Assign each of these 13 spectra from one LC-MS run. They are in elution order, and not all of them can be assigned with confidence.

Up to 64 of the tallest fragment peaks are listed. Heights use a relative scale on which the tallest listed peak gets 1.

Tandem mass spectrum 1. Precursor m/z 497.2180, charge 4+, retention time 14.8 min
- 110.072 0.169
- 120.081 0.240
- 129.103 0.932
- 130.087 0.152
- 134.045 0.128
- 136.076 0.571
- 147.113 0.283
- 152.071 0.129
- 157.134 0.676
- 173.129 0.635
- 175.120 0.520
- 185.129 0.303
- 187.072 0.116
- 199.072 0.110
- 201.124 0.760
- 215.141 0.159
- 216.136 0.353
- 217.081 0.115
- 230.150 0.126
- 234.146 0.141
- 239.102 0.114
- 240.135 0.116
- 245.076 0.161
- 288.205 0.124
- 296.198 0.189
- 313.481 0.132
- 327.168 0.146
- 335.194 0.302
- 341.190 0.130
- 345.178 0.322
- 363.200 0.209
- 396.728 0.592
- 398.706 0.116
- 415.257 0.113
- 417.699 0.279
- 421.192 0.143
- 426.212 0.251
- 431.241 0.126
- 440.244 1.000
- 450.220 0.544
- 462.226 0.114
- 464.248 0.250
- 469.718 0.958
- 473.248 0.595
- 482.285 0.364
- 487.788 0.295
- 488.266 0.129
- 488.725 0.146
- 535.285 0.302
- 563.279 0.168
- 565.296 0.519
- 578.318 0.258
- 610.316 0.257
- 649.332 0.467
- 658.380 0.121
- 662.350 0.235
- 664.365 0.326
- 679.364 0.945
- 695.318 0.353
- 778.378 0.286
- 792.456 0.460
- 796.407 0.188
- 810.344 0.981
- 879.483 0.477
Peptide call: KEWSSEDGEPC[+57.0215]AHPNSR
Estimated probability: 0.90
PTMs: carbamidomethylation on C11 | Peptide ends: one end was not made by the enzyme
Assignments:
* 110.072 = imm. H
* 175.120 = y1
* 230.150 = a2
* 240.135 = b2-18
* 313.481 = y8^3
* 421.192 = y7^2
* 426.212 = b3-18
* 469.718 = y8^2
* 473.248 = y4

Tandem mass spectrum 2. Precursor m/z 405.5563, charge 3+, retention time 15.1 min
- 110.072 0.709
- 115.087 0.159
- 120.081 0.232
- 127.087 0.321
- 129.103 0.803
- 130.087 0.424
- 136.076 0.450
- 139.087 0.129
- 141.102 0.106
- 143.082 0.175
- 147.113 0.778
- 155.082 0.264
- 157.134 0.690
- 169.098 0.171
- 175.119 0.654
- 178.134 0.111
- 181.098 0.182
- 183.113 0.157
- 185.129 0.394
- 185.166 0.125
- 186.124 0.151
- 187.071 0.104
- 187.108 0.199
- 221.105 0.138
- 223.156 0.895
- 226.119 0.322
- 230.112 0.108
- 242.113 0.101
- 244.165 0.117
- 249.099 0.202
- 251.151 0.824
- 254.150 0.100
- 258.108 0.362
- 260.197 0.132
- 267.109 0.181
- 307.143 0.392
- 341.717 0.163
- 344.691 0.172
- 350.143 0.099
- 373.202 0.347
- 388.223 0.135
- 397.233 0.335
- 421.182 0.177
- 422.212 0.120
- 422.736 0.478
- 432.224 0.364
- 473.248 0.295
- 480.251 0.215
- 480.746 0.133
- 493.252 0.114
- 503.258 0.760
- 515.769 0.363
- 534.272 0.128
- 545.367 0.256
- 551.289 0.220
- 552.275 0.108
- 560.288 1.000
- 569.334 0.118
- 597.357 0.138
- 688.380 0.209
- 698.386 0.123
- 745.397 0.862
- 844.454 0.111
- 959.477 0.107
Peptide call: LAADVGK[+57.0215]AGAER
Estimated probability: 0.75
Other contenders: other - 0.25
Assignments:
* 157.134 = a2
* 175.119 = y1
* 185.129 = b2
* 258.108 = int(AAD)
* 344.691 = y6^2
* 373.202 = y7^2
* 422.736 = y8^2
* 432.224 = y4
* 480.251 = y9^2
* 503.258 = y5
* 515.769 = y10^2
* 551.289 = y11^2
* 688.380 = y6
* 745.397 = y7

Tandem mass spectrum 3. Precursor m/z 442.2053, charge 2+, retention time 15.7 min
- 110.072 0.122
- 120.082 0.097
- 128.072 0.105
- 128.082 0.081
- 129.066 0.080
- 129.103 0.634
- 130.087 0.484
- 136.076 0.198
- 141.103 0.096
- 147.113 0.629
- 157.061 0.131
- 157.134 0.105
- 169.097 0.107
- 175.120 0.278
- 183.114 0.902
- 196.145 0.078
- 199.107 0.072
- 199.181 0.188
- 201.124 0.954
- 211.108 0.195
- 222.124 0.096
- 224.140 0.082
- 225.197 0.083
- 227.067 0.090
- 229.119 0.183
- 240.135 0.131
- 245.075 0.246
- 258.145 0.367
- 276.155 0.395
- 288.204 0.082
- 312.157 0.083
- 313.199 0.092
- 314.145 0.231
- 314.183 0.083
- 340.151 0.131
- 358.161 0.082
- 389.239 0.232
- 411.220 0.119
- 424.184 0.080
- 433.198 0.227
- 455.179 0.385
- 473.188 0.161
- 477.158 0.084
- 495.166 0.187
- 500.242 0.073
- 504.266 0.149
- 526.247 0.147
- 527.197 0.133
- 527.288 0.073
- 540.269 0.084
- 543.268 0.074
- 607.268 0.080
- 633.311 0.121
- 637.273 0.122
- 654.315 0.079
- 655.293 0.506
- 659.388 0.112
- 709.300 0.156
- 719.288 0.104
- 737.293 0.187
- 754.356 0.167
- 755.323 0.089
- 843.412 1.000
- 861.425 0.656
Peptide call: EVEDIEK plus a sodium ion in place of a proton (+21.982 Da), site not determined
Estimated probability: 0.90
Assignments:
* 129.103 = y1-18
* 130.087 = y1-17
* 147.113 = y1
* 201.124 = a2
* 211.108 = b2-18
* 229.119 = b2
* 258.145 = y2-18
* 276.155 = y2
* 340.151 = b3-18
* 358.161 = b3
* 389.239 = y3
* 433.198 = prec-18^2
* 477.158 = b4-18
* 495.166 = b4
* 526.247 = y4
* 637.273 = y5-18
* 655.293 = y5
* 709.300 = a6
* 719.288 = b6-18
* 737.293 = b6
* 754.356 = y6

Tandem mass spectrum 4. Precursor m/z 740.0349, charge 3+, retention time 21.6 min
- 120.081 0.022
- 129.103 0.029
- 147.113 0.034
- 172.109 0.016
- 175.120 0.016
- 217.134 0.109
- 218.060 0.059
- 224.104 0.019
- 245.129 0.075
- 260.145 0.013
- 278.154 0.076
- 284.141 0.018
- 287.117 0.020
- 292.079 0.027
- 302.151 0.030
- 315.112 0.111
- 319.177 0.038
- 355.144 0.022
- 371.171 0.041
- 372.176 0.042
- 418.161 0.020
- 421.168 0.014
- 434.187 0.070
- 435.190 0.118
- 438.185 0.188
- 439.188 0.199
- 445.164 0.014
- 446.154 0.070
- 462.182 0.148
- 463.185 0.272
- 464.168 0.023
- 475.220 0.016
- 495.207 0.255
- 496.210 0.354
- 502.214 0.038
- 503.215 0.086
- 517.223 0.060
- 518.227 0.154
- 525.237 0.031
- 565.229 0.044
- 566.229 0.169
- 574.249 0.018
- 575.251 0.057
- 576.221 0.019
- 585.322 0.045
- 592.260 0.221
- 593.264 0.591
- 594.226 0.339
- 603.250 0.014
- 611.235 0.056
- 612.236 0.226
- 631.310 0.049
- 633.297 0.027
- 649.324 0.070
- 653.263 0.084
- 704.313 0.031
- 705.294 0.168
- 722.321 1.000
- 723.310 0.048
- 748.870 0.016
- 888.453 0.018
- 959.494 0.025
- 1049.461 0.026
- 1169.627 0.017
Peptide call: HEKPTD[+14.0157]PDDPLADQNIKDR
Estimated probability: 0.10
Other contenders: HEK[+14.0157]PTDPDDPLADQNIKDR - 0.10; HE[+14.0157]KPTDPDDPLADQNIKDR - 0.05; other - 0.75
Assignments (top candidate):
* 175.120 = y1
* 525.237 = b9^2
* 585.322 = y10^2
* 748.870 = y13^2
* 888.453 = y7
* 959.494 = y8
* 1049.461 = b9
* 1169.627 = y10

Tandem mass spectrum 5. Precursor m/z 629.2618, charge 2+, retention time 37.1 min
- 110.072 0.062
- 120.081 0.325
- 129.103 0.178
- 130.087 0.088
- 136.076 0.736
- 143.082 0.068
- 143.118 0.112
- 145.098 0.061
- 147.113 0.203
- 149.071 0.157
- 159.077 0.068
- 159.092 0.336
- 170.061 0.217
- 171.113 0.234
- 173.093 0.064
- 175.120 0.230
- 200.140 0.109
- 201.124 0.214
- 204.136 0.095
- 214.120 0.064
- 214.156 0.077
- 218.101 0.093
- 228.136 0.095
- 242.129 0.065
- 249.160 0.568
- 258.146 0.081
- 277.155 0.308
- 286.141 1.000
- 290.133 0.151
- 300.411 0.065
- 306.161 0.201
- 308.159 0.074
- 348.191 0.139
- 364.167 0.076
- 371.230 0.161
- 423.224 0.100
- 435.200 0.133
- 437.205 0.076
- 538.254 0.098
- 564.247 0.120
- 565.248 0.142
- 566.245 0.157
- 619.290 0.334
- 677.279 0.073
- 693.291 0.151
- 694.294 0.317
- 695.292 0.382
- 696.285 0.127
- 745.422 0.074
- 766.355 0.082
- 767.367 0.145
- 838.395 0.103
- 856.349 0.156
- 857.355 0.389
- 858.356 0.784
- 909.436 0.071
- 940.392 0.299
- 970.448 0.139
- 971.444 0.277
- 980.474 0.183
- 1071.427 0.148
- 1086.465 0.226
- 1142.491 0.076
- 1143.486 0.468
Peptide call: WMSE[+57.0215]EDFEK
Estimated probability: 0.20
Other contenders: WMSEE[+57.0215]DFEK - 0.20; other - 0.60
Assignments (top candidate):
* 120.081 = imm. F
* 129.103 = y1-18
* 130.087 = y1-17
* 147.113 = y1
* 159.092 = imm. W
* 258.146 = y2-18
* 290.133 = a2
* 423.224 = y3
* 538.254 = y4
* 940.392 = y7
* 1071.427 = y8

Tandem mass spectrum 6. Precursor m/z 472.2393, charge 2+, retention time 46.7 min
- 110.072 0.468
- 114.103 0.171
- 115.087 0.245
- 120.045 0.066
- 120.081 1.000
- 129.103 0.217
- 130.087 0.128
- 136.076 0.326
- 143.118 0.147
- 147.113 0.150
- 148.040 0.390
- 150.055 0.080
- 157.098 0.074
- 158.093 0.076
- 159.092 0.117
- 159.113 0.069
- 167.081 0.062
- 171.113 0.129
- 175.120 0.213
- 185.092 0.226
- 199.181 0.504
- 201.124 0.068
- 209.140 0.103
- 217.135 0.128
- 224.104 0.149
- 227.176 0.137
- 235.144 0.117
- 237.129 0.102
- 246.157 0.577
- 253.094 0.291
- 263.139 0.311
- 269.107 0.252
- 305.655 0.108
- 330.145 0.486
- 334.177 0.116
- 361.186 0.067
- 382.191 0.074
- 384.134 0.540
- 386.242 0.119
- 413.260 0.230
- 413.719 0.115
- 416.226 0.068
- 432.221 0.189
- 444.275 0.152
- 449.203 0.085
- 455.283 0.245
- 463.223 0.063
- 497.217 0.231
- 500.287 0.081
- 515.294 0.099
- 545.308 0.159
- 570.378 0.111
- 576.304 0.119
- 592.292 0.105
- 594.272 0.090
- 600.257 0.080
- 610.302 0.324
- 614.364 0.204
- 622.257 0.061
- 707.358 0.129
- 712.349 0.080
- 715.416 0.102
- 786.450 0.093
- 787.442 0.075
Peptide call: IIMHDPFA
Estimated probability: 0.50
Other contenders: other - 0.50
Assignments:
* 110.072 = imm. H
* 120.081 = imm. F
* 199.181 = a2
* 227.176 = b2
* 305.655 = b5^2
* 334.177 = y3
* 382.191 = int(IMH)
* 384.134 = int(MHD)
* 449.203 = y4
* 497.217 = int(IMHD)
* 592.292 = b5-18
* 610.302 = b5
* 707.358 = b6

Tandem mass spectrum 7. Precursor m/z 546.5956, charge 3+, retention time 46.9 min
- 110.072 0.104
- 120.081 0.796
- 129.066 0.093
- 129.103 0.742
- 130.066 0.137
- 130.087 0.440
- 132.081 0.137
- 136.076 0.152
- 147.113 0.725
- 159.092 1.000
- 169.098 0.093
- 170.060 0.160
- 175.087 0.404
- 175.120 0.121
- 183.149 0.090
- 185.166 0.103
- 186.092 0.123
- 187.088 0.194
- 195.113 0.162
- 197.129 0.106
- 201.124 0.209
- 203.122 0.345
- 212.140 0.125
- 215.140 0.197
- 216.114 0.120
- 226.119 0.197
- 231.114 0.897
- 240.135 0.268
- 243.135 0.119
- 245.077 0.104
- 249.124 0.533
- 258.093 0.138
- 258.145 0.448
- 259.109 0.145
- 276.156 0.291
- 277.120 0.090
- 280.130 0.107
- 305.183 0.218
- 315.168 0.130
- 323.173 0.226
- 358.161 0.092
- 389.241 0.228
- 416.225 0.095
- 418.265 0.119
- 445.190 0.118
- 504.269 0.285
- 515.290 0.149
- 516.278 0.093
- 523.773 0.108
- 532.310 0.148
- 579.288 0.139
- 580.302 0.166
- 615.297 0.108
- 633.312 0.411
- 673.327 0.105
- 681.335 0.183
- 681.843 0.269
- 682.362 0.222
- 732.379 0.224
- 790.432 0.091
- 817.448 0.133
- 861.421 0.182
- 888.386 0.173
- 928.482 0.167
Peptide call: EFWEK[+57.0215]EVEDIEK
Estimated probability: 0.75
Other contenders: other - 0.25
Assignments:
* 120.081 = imm. F
* 129.103 = y1-18
* 130.087 = y1-17
* 147.113 = y1
* 159.092 = imm. W
* 215.140 = int(IE-28)
* 243.135 = int(IE)
* 245.077 = int(ED)
* 249.124 = a2
* 258.145 = y2-18
* 259.109 = b2-18
* 276.156 = y2
* 277.120 = b2
* 315.168 = int(EK[+57.0215])
* 358.161 = int(EVE)
* 389.241 = y3
* 445.190 = b3-18
* 504.269 = y4
* 523.773 = y8^2
* 579.288 = y9-18^2
* 615.297 = y5-18
* 633.312 = y5
* 681.335 = y10^2
* 681.843 = y10^2 13C
* 732.379 = y6
* 861.421 = y7
* 888.386 = b6-18

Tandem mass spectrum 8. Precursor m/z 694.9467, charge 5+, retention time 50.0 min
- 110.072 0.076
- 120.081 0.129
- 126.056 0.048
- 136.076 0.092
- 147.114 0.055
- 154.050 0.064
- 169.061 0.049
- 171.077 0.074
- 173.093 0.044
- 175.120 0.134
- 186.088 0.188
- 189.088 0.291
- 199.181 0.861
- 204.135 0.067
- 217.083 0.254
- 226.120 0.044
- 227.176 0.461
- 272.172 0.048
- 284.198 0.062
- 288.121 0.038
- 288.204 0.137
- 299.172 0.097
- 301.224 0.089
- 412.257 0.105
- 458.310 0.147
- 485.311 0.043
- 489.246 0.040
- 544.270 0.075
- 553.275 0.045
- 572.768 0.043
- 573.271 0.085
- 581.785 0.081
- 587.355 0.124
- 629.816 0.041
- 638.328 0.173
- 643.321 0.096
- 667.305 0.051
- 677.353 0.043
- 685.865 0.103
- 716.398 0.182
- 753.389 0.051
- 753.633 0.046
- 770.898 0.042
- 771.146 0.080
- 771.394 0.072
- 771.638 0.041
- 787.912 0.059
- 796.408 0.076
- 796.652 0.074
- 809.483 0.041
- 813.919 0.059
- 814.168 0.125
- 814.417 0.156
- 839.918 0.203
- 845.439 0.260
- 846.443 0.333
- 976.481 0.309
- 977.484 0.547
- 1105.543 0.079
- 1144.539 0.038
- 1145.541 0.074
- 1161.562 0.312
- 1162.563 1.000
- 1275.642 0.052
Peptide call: SEATAAAEHKGKIIMHDPFAMRPFFGYNFGK selected as M+2
Estimated probability: 0.55
Other contenders: other - 0.45
Assignments:
* 110.072 = imm. H
* 120.081 = imm. F
* 136.076 = imm. Y
* 147.114 = y1
* 189.088 = a2
* 204.135 = y2
* 217.083 = b2
* 288.121 = b3
* 839.918 = y14^2

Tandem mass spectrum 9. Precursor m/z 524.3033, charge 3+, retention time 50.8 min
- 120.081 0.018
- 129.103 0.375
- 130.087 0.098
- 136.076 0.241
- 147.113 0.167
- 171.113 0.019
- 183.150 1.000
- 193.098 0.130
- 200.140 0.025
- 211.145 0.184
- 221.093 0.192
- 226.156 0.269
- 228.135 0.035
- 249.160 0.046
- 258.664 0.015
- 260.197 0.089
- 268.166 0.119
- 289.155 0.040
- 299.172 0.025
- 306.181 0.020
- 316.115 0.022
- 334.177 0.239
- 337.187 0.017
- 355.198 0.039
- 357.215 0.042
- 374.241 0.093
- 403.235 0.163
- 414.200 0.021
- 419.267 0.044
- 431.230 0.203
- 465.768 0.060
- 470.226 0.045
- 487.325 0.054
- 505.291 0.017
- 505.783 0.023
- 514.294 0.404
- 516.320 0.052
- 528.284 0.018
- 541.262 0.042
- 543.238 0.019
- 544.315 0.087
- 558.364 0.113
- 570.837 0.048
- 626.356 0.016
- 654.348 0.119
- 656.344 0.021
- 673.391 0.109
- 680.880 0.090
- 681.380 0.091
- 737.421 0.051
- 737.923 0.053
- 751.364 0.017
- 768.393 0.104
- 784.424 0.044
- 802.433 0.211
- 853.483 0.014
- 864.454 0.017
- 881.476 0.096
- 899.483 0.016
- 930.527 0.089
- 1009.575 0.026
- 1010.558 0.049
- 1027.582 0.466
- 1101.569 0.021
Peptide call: PIGYIPKEDALNLK
Estimated probability: 0.99
PTMs: none | Peptide ends: one end was not made by the enzyme
Assignments:
* 129.103 = y1-18
* 130.087 = y1-17
* 136.076 = imm. Y
* 147.113 = y1
* 171.113 = int(IG)
* 183.150 = a2
* 193.098 = int(GY-28)
* 200.140 = int(LN-28)
* 211.145 = b2
* 221.093 = int(GY)
* 226.156 = int(PK)
* 228.135 = int(LN)
* 260.197 = y2
* 268.166 = b3
* 299.172 = int(ALN)
* 316.115 = int(EDA)
* 334.177 = int(IGY)
* 337.187 = int(PKE-18)
* 355.198 = int(PKE)
* 357.215 = y3-17
* 374.241 = y3
* 403.235 = a4
* 414.200 = int(DALN)
* 431.230 = b4
* 465.768 = y8^2
* 470.226 = int(PKED)
* 487.325 = y4
* 505.291 = y9-18^2
* 505.783 = y9-17^2
* 514.294 = y9^2
* 516.320 = a5
* 541.262 = int(PKEDA)
* 544.315 = b5
* 558.364 = y5
* 570.837 = y10^2
* 654.348 = int(PKEDAL)
* 673.391 = y6
* 680.880 = y12^2
* 681.380 = y12^2 13C
* 737.421 = y13^2
* 737.923 = y13^2 13C
* 784.424 = y7-18
* 802.433 = y7
* 881.476 = b8-17
* 930.527 = y8
* 1009.575 = y9-18
* 1010.558 = y9-17
* 1027.582 = y9

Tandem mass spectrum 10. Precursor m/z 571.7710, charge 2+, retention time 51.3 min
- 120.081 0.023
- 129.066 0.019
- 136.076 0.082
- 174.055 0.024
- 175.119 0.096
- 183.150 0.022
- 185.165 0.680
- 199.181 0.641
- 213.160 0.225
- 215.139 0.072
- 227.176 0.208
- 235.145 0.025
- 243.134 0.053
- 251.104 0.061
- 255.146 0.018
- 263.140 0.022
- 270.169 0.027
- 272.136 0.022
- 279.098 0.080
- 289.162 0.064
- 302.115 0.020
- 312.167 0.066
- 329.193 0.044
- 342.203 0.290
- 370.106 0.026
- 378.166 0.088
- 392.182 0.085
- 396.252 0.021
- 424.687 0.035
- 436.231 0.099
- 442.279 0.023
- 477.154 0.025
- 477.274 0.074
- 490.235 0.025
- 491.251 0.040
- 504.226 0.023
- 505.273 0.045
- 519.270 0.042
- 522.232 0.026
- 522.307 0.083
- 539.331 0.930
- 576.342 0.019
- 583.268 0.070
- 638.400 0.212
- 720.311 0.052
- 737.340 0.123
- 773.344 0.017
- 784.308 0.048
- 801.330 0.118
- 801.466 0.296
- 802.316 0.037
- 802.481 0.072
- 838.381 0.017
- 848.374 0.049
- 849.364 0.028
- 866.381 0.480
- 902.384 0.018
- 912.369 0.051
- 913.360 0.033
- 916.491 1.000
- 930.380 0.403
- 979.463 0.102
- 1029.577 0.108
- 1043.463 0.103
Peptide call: VLEW[+31.9898]M[+15.9949]FNR
Estimated probability: 0.90
PTMs: dioxidation on W4 and oxidation on M5
Assignments:
* 120.081 = imm. F
* 175.119 = y1
* 185.165 = a2
* 213.160 = b2
* 272.136 = y2-17
* 289.162 = y2
* 342.203 = b3
* 436.231 = y3
* 490.235 = y7-64^2
* 519.270 = y4-64
* 522.232 = y7^2
* 583.268 = y4
* 737.340 = y5-64
* 784.308 = y5-17
* 801.330 = y5
* 866.381 = y6-64
* 912.369 = y6-18
* 913.360 = y6-17
* 930.380 = y6
* 979.463 = y7-64
* 1043.463 = y7

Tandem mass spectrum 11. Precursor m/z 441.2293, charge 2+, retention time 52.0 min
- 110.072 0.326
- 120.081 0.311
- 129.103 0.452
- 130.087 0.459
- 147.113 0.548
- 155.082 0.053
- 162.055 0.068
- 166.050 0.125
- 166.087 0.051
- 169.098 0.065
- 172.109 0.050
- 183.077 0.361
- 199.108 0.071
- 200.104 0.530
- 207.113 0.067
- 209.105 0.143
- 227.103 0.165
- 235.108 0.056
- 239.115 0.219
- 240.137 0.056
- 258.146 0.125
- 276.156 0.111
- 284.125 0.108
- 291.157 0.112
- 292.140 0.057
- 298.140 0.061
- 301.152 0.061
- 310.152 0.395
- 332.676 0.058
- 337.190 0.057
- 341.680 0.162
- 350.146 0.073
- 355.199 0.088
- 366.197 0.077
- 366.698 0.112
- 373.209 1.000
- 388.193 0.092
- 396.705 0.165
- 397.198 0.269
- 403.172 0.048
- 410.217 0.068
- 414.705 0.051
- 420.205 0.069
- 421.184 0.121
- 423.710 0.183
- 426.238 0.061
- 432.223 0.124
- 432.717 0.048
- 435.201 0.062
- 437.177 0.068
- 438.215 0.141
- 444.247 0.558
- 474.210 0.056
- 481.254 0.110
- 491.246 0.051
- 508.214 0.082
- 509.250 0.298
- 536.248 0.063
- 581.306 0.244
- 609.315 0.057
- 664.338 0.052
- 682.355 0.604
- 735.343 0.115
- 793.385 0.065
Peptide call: AQTHAPEK
Estimated probability: 0.99
PTMs: none | Peptide ends: one end was not made by the enzyme
Assignments:
* 110.072 = imm. H
* 129.103 = y1-18
* 130.087 = y1-17
* 147.113 = y1
* 169.098 = int(AP)
* 172.109 = a2
* 183.077 = b2-17
* 199.108 = int(PE-28)
* 200.104 = b2
* 209.105 = int(HA)
* 227.103 = int(PE)
* 239.115 = int(TH)
* 258.146 = y2-18
* 276.156 = y2
* 284.125 = b3-17
* 291.157 = y5^2
* 292.140 = int(THA-18)
* 298.140 = int(APE)
* 301.152 = b3
* 310.152 = int(THA)
* 332.676 = y6-18^2
* 341.680 = y6^2
* 355.199 = y3-18
* 373.209 = y3
* 396.705 = y7-18^2
* 397.198 = y7-17^2
* 410.217 = a4
* 420.205 = b4-18
* 421.184 = b4-17
* 426.238 = y4-18
* 432.223 = prec-18^2
* 432.717 = prec-17^2
* 435.201 = int(HAPE)
* 438.215 = b4
* 444.247 = y4
* 481.254 = a5
* 509.250 = b5
* 581.306 = y5
* 664.338 = y6-18
* 682.355 = y6
* 735.343 = b7
* 793.385 = y7-17

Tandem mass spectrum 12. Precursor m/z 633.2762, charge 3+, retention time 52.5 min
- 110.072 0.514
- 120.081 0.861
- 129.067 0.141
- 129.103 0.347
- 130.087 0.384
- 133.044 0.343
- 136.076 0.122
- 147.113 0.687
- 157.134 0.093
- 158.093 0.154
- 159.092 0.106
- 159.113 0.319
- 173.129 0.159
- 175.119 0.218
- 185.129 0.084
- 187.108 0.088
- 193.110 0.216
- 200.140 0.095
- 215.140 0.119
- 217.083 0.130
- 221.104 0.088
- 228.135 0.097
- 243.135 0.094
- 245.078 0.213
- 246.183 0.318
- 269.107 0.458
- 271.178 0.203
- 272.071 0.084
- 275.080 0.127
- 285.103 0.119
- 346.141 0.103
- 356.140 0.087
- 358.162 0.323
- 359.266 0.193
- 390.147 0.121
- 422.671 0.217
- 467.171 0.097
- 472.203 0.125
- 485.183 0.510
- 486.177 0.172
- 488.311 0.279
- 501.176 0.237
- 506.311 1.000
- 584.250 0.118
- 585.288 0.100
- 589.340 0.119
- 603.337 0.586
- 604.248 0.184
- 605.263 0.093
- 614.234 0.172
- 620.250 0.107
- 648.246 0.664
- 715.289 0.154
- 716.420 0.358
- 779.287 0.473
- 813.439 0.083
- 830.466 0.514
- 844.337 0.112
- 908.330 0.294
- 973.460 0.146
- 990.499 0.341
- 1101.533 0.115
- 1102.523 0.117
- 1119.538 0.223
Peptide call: HMSEFM[+15.9949]EC[+57.0215]NLN[+0.9840]ELVK
Estimated probability: 0.95
PTMs: oxidation on M6, carbamidomethylation on C8 and deamidation on N11
Assignments:
* 110.072 = imm. H
* 120.081 = imm. F
* 129.103 = y1-18
* 130.087 = y1-17
* 133.044 = imm. C(cam)
* 147.113 = y1
* 200.140 = int(NL-28)
* 215.140 = int(EL-28)
* 217.083 = int(SE)
* 228.135 = int(NL)
* 243.135 = int(EL)
* 245.078 = int(N[+0.9840]E)
* 246.183 = y2
* 269.107 = b2
* 275.080 = int(C[+57.0215]N)
* 356.140 = b3
* 358.162 = int(LN[+0.9840]E)
* 359.266 = y3
* 390.147 = b6^2
* 467.171 = b4-18
* 472.203 = int(NLN[+0.9840]E)
* 485.183 = b4
* 488.311 = y4
* 603.337 = y5
* 648.246 = b10^2
* 715.289 = b6-64
* 716.420 = y6
* 779.287 = b6
* 813.439 = y7-17
* 830.466 = y7
* 844.337 = b7-64
* 908.330 = b7
* 973.460 = y8-17
* 990.499 = y8
* 1101.533 = y9-18
* 1119.538 = y9

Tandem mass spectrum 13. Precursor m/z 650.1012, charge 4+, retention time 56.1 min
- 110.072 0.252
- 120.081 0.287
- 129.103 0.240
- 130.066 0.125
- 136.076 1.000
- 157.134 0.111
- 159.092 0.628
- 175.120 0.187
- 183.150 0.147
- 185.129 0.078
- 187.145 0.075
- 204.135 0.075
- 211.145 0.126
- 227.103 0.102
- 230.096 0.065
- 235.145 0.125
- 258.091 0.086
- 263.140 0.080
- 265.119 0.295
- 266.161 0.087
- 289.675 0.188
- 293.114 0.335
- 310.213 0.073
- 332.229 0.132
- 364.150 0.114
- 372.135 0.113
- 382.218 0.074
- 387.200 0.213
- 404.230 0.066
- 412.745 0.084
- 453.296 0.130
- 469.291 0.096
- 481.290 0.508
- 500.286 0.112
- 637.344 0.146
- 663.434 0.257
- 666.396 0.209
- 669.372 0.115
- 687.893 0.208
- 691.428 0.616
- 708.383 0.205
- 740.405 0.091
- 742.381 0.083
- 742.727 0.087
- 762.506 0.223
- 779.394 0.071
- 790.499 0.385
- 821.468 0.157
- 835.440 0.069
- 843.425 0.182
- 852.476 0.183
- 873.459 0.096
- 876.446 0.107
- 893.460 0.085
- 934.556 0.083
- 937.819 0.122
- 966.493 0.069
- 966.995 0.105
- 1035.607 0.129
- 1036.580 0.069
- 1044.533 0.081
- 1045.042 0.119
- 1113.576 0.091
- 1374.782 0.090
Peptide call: KPLVNNWPC[+57.0215]NPELTLIAHLPDR
Estimated probability: 0.99
PTMs: carbamidomethylation on C9 | Peptide ends: one end was not made by the enzyme
Assignments:
* 110.072 = imm. H
* 159.092 = imm. W
* 175.120 = y1
* 211.145 = b4-17^2
* 310.213 = int(PLV)
* 372.135 = int(PC[+57.0215]N)
* 387.200 = y3
* 500.286 = y4
* 637.344 = y5
* 666.396 = b6
* 687.893 = y12^2
* 708.383 = y6
* 821.468 = y7
* 852.476 = b7
* 873.459 = y15^2
* 934.556 = y8
* 966.493 = y16^2
* 966.995 = y16^2 13C
* 1035.607 = y9
* 1374.782 = y12

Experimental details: Species sampled: Homo sapiens. The peptides come from proteins digested with trypsin. Precursors were fragmented using HCD; instrument: Q Exactive.